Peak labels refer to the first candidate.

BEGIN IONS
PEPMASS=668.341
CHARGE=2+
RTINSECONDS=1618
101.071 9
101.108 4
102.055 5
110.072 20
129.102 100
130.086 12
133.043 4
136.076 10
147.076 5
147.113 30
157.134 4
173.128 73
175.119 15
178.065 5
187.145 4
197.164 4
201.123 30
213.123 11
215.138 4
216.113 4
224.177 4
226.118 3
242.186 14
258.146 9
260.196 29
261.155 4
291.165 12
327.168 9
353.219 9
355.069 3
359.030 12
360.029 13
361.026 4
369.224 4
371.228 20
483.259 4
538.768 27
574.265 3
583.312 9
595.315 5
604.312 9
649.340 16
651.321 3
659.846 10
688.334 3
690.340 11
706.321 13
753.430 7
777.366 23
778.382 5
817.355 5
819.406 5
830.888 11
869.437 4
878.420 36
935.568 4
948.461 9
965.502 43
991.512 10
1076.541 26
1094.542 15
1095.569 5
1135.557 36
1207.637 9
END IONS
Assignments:
| m/z | ion |
|---|---|
| 147.113 | y1 |
| 291.165 | y3 |
| 690.340 | y7 |
| 777.366 | y8 |
| 878.420 | y9 |
| 991.512 | y10 |
| 1135.557 | y12 |
| 201.123 | b2 |
| 258.146 | b3 |
| 129.102 | y1-H2O |
| 130.086 | y1-NH3 |
| 327.168 | b4-H2O |
| 173.128 | a2 |
| 101.071 | imm Q |
| 101.108 | imm K |
Top candidate: TVGSITSGDQVSGK
Match probability: 99%
Chemical formula: C54H94N16O23; Share of listed intensity explained: 46%; Backbone bonds with an ion: 8 of 13; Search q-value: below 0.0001; Neutral mass: 1334.667 Da; Residues whose order the peaks leave open: T1-V2, G8-V11, S12-G13
Another precursor seems to contribute: KLEPDQHLDIK (2+), giving b2 242.186, y2 260.196, b3 371.228, y8 965.502, b9 1076.541, y9 1094.542, y10 1207.637

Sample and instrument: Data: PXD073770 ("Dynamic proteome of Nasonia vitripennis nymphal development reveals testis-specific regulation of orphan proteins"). The analysed material came from Nasonia vitripennis. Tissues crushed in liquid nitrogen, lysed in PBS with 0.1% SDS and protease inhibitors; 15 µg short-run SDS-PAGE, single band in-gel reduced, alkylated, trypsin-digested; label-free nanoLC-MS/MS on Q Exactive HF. The protein sample was treated with trypsin for digestion. The experiment used Q Exactive HF as its mass spectrometer.